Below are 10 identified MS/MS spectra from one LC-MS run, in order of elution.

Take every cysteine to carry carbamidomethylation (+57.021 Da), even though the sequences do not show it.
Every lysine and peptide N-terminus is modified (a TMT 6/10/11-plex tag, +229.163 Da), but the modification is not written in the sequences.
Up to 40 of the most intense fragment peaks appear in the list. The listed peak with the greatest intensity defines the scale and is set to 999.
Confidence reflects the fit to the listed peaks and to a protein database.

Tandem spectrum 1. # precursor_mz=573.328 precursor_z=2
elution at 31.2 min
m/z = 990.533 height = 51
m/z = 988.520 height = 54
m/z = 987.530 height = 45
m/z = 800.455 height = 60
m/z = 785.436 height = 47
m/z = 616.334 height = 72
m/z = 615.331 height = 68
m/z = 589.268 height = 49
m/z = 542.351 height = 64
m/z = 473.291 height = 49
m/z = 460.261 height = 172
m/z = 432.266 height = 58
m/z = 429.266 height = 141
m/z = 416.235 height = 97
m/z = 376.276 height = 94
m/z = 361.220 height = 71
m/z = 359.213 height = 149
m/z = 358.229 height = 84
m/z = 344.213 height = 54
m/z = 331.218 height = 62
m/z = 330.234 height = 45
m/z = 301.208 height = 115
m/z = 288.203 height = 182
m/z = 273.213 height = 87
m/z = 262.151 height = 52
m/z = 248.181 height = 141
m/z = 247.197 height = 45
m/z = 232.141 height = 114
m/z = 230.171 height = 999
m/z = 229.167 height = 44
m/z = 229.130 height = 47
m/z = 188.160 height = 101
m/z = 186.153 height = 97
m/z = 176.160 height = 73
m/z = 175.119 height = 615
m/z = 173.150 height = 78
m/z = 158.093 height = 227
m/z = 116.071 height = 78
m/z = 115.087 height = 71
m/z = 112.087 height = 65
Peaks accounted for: y1 +R 175.119, y3 +SV 361.220, b1 +A 301.208, b2 +Q 429.266, b3 +I 542.351, b6 +GGE 785.436, y1-NH3 158.093, a1 273.213, imm R-NH3 112.087, intact tag 230.171
Proposed peptides: {"AQIGGESVR": "very strong"}
Chemical formula: C45[13C]4H85N14[15N]O16 | Neutral mass: 1144.641 Da

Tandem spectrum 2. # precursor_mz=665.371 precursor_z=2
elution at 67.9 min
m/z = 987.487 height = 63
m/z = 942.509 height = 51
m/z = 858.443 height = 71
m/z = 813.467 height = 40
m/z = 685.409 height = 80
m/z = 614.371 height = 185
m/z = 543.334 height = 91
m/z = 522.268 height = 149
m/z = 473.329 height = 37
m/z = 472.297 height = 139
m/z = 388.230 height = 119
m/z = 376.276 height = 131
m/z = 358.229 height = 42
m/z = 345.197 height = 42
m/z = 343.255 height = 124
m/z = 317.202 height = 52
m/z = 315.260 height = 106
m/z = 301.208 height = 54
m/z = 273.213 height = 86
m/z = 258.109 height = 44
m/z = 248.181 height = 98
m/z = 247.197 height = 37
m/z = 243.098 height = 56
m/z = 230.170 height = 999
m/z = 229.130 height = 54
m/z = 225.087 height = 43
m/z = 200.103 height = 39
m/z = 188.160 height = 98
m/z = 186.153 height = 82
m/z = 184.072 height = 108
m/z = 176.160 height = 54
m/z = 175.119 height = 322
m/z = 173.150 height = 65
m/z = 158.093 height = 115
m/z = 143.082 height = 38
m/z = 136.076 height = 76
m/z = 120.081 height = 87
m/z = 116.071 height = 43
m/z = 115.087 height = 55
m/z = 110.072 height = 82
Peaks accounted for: y1 +R 175.119, y4 +AAA 388.230, y9 858.443, y10 +E 987.487, b1 +L 343.255, b2 +E 472.297, b3 +A 543.334, b4 +A 614.371, b5 +A 685.409, b6 +Q 813.467, b7 +E 942.509, y1-NH3 158.093, y2-NH3 229.130, a1 315.260, intact tag 230.170
Proposed peptides: {"LEAAAQEAAAR": "very strong"}
Chemical formula: C53[13C]4H97N16[15N]O19 | Neutral mass: 1328.727 Da

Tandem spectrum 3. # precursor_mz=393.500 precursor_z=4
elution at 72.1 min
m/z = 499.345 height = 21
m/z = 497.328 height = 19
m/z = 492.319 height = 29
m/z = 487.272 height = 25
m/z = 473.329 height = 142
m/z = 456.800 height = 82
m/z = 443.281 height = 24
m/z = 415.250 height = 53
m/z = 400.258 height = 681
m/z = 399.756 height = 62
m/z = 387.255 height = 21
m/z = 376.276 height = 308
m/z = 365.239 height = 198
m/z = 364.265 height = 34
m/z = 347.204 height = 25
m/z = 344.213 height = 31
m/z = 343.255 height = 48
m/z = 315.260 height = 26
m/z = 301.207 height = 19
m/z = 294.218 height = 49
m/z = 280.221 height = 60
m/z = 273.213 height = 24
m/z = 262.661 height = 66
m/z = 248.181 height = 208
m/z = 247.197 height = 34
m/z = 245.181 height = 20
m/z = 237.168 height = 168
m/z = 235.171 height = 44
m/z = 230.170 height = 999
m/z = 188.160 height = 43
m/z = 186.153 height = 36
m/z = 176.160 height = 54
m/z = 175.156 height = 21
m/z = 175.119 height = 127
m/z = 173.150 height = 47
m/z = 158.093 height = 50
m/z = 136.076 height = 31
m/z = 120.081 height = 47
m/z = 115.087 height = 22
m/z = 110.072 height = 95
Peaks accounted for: y1 +K 376.276, y2 +P 473.329, y2++ 237.168, b1++ +K 294.218, b3++ +PD 400.258, b4++ +L 456.800, b5++ +A 492.319, intact tag 230.170
Proposed peptides: {"KPDLADPK": "very strong"}
Chemical formula: C63[13C]12H126N13[15N]3O19 | Neutral mass: 1569.971 Da

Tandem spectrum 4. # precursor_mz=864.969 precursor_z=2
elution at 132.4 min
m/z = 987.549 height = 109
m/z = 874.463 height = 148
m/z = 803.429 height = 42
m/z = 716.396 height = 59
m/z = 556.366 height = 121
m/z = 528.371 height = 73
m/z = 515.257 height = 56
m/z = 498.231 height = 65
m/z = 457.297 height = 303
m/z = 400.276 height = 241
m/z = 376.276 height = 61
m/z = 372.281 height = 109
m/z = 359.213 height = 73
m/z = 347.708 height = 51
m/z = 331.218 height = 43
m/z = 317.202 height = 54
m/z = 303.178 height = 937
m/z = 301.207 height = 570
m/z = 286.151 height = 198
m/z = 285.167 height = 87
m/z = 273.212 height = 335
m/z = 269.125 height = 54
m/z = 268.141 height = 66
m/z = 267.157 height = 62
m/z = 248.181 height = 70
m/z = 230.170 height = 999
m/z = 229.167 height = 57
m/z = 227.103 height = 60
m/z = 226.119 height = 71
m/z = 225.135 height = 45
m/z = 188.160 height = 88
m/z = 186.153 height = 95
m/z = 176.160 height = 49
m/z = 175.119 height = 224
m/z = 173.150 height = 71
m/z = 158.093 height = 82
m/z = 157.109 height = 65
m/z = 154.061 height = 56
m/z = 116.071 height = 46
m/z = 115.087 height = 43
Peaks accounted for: y1 +R 175.119, y2 +Q 303.178, y4 +PD 515.257, b1 +A 301.207, b2 +V 400.276, b3 +G 457.297, b4 +V 556.366, b5 +C 716.396, b6 +S 803.429, b7 +A 874.463, b8 +L 987.549, y1-H2O 157.109, y1-NH3 158.093, y2-H2O 285.167, y2-NH3 286.151, y4-NH3 498.231, a1 273.212, a2 372.281, a4 528.371, intact tag 230.170
Proposed peptides: {"AVGVCSALLNPDQR": "very strong"}
Chemical formula: C70[13C]4H126N21[15N]O23S | Neutral mass: 1727.923 Da

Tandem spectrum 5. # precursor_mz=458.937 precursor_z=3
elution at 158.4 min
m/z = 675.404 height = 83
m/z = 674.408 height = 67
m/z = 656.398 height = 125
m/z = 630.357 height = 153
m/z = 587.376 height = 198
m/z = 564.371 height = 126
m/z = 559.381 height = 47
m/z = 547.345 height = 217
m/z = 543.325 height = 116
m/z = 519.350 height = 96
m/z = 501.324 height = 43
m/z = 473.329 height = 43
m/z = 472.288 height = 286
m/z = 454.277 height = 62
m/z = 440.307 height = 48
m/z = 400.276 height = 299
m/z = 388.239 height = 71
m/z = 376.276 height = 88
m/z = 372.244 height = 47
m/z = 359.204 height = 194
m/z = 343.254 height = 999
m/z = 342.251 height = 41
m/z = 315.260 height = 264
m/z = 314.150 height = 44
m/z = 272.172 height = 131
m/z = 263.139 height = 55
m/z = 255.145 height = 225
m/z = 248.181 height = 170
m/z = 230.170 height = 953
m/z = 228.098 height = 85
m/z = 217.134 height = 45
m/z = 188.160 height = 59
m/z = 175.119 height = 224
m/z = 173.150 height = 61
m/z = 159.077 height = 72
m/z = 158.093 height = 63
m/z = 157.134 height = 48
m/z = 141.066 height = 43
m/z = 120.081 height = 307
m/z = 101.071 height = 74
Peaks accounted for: y1 +R 175.119, y2 +P 272.172, y3 +S 359.204, y4 +L 472.288, y5 +A 543.325, y6 +S 630.357, b1 +I 343.254, b2 +P 440.307, b3 +F 587.376, b4 +S 674.408, y1-NH3 158.093, y2-NH3 255.145, y4-H2O 454.277, b4-H2O 656.398, a1 315.260, a3 559.381, int(SA-H2O) 141.066, int(SA) 159.077, imm F 120.081, intact tag 230.170
Proposed peptides: {"IPFSASALSPR": "very strong"}
Chemical formula: C60[13C]4H104N15[15N]O17 | Neutral mass: 1373.789 Da

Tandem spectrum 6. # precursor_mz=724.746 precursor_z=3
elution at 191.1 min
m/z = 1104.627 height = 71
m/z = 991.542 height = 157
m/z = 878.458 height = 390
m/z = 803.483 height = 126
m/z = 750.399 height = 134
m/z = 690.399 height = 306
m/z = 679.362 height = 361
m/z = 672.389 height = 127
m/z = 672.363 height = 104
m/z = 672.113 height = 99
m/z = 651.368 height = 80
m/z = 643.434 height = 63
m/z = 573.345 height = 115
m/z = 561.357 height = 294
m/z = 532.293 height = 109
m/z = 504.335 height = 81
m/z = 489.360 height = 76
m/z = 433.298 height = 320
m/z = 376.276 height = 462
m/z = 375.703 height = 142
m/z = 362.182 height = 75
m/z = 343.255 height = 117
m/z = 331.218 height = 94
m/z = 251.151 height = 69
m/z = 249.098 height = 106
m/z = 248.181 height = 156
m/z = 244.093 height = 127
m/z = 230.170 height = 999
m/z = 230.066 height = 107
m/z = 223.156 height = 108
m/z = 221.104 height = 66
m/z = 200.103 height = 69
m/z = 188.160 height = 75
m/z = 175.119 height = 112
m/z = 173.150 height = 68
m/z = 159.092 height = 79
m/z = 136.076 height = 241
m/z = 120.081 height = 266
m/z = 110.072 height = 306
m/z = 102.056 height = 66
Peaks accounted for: y1 +K 376.276, y2 +G 433.298, y3 +A 504.335, y4 +G 561.357, y5 +E 690.399, y6 +I 803.483, b1 +T 331.218, b4 +SGG 532.293, b5 +F 679.362, b6 +A 750.399, b7 +Q 878.458, b8 +I 991.542, b9 +I 1104.627, y5-H2O 672.389, a5 651.368, int(AQ) 200.103, int(HI-CO) 223.156, int(HI) 251.151, imm E 102.056, imm H 110.072, imm F 120.081, intact tag 230.170
Proposed peptides: {"TSGGFAQIIQHIEGAGK": "very strong"}
Chemical formula: C91[13C]8H160N24[15N]2O28 | Neutral mass: 2171.216 Da

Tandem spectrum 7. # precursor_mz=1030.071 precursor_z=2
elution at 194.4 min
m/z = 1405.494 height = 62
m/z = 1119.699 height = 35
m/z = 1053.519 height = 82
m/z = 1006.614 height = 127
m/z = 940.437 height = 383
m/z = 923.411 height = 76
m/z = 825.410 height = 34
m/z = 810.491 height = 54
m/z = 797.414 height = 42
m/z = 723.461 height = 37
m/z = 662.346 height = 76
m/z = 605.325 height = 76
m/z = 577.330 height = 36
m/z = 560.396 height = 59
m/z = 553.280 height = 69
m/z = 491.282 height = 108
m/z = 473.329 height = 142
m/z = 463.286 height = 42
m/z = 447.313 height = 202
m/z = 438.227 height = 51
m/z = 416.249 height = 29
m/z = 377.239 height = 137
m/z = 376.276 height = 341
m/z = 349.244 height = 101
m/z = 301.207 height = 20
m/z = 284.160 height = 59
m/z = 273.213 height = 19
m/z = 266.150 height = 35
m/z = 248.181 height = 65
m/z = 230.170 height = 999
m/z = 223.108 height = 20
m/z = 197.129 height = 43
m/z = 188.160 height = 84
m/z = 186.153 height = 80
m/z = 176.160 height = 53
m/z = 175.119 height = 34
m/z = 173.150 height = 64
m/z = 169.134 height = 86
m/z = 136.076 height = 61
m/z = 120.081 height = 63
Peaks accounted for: y1 +K 376.276, y2 +A 447.313, y3 +L 560.396, y4 +Y 723.461, y5 +S 810.491, y7 +PV 1006.614, y8 +I 1119.699, b1 +F 377.239, b2 +N 491.282, b3 +N 605.325, b4 +G 662.346, b5 +Y 825.410, b6 +D 940.437, b7 +I 1053.519, b6-NH3 923.411, a1 349.244, a2 463.286, a3 577.330, a5 797.414, int(PV-CO) 169.134, int(PV) 197.129, int(PVS-H2O) 266.150, int(PVS) 284.160, imm F 120.081, imm Y 136.076, intact tag 230.170
Proposed peptides: {"FNNGYDIPVSYLAK": "very strong"}
Chemical formula: C91[13C]8H149N19[15N]2O26 | Neutral mass: 2058.127 Da

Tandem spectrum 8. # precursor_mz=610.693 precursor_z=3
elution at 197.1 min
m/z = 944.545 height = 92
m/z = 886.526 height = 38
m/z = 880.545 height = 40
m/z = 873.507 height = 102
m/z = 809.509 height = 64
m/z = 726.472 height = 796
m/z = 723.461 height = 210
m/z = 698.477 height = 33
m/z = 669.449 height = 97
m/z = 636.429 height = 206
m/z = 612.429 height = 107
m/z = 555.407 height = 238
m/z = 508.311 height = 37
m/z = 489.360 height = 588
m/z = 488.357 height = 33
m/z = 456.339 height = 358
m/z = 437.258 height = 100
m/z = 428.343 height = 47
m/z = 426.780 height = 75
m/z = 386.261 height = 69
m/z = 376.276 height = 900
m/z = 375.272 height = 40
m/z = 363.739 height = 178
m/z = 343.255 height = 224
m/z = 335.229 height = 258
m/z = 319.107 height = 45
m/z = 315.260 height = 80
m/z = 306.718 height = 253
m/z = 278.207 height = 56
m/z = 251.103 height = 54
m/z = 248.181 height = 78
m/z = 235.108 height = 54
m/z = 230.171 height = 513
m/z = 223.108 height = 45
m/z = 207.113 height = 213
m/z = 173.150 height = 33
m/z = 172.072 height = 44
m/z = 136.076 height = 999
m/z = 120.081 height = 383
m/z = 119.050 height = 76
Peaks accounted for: y1 +K 376.276, y2 +L 489.360, y3 +F 636.429, y4 +S 723.461, y5 +Y 886.526, b1 +L 343.255, b2 +I 456.339, b3 +V 555.407, b4 +G 612.429, b5 +G 669.449, b6 +G 726.472, b7 +M(+15.99) 873.507, b8 +A 944.545, b7-CH4SO 809.509, b8-CH4SO 880.545, a1 315.260, a2 428.343, a6 698.477, int(GGG) 172.072, int(AY-CO) 207.113, int(YS-CO) 223.108, int(AY) 235.108, int(YS) 251.103, int(GGGM(+15.99)) 319.107, imm F 120.081, imm Y 136.076, intact tag 230.171
Proposed peptides: {"LIVGGGM(+15.99)AYSFLK": "very strong"}
Chemical formula: C80[13C]8H142N16[15N]2O21S | Neutral mass: 1829.057 Da

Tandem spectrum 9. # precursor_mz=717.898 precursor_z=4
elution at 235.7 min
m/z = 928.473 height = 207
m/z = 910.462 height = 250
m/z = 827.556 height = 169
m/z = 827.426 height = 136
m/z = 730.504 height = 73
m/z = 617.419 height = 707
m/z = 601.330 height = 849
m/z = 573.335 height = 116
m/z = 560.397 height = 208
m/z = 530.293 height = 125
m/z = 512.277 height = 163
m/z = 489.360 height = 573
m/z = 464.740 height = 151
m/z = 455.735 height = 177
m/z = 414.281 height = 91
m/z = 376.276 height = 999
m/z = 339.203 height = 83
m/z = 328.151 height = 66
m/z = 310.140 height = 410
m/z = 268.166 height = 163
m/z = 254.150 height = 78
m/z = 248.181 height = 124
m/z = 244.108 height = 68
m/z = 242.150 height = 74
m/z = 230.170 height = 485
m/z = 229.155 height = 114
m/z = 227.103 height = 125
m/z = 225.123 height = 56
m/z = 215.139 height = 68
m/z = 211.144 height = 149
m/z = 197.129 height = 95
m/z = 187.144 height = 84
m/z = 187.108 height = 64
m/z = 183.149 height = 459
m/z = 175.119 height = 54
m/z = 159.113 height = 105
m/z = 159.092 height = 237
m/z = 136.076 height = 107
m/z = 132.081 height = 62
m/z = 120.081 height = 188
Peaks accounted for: y1 +K 376.276, y2 +L 489.360, y3 +A 560.397, y4 +G 617.419, y5 +L 730.504, y6 +P 827.556, y6++ 414.281, b3 +WGG 530.293, b4 +A 601.330, b6 +PE 827.426, b7 +T 928.473, b3-H2O 512.277, b7-H2O 910.462, a4 573.335, int(SV-CO) 159.113, int(PL-CO) 183.149, int(SV) 187.108, int(TL-CO) 187.144, int(TL-H2O) 197.129, int(PL) 211.144, int(TL) 215.139, int(PE) 227.103, int(QL) 242.150, int(GW) 244.108, int(PLG) 268.166, int(PET-H2O) 310.140, int(PET) 328.151, int(PLGA) 339.203, imm W 159.092, intact tag 230.170
Proposed peptides: {"WGGAPETLASVQLGSGWDPLGALK": "strong"}
Chemical formula: C126[13C]8H208N30[15N]2O37 | Neutral mass: 2867.563 Da

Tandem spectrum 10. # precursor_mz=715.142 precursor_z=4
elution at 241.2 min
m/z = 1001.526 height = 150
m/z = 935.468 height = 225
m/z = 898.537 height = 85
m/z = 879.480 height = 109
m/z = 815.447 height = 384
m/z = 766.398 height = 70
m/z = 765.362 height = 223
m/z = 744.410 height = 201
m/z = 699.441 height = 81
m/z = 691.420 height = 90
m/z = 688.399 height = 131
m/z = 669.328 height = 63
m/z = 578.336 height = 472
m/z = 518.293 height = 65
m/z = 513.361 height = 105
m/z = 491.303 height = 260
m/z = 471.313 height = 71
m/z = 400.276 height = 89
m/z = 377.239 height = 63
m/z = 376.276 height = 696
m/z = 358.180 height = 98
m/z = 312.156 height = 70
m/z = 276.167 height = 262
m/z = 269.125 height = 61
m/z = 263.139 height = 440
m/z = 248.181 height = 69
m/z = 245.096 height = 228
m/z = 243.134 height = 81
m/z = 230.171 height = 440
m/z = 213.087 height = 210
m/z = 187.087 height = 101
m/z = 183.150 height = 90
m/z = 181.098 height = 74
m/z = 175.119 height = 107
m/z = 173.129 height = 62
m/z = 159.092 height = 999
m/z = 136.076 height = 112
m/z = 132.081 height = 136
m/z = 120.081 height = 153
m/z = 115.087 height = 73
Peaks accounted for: y1 +K 376.276, y2 +D 491.303, y3 +S 578.336, y4 +L 691.420, b2 +LG 400.276, b3 +A 471.313, b6 +SGE 744.410, b7 +A 815.447, b8 +W 1001.526, int(PD) 213.087, int(IE) 243.134, int(PM(+15.99)) 245.096, int(PDV) 312.156, int(PM(+15.99)L) 358.180, int(PM(+15.99)LPDV) 669.328, imm W 159.092, intact tag 230.171
Proposed peptides: {"LGASGEAWIAPM(+15.99)LPDVIEALSDK": "strong"}
Chemical formula: C123[13C]8H211N27[15N]2O39S | Neutral mass: 2856.539 Da

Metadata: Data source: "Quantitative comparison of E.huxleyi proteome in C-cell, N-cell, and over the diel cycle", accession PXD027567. Sample: Emiliania huxleyi. Quantitative TMT proteomics of whole-cell Emiliania huxleyi proteome over a 24 hour light/dark cycle, and comparing calcifying C-cells with non-calcifying N-cells. The design samples time points across the diel cycle. The proteins were cleaved with trypsin. Acquisition details: instrument Q Exactive HF, fragmentation HCD.